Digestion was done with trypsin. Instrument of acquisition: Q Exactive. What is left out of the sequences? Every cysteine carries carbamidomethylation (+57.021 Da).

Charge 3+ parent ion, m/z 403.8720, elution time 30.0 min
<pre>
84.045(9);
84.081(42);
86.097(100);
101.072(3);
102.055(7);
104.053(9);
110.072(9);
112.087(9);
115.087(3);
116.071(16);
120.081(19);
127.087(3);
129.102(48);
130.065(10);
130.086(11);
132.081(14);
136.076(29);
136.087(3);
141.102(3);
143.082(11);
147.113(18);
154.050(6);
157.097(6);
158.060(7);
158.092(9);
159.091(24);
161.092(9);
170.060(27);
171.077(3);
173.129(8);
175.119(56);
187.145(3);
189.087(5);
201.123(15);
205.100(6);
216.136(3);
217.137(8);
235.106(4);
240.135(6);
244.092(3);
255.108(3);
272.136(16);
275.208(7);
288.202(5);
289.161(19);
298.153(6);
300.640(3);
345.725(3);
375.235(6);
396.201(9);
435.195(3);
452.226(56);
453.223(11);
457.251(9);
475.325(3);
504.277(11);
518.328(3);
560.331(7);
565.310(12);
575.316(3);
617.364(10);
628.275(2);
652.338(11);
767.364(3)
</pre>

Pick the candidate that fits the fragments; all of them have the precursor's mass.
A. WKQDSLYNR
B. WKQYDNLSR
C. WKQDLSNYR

Final answer: A, WKQDSLYNR.

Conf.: high, 99%
Marked peaks: 86.10 (imm(L/I)), 175.12 (y1), 452.23 (y3), 84.08 (imm(K-NH3)), 136.08 (imm(Y)), 159.09 (imm(W)), 289.16 (y2), 272.14 (y2-NH3), 201.12 (internal SL), 565.31 (y4), 652.34 (y5), 84.05 (imm(Q-NH3)), 158.09 (b2²⁺), 112.09 (imm(R-NH3)), 173.13 (internal SL-CO), 298.15 (b2-NH3), 435.20 (y3-NH3), 767.36 (y6), 244.09 (internal QD), 101.07 (imm(Q)), 628.28 (b5-NH3)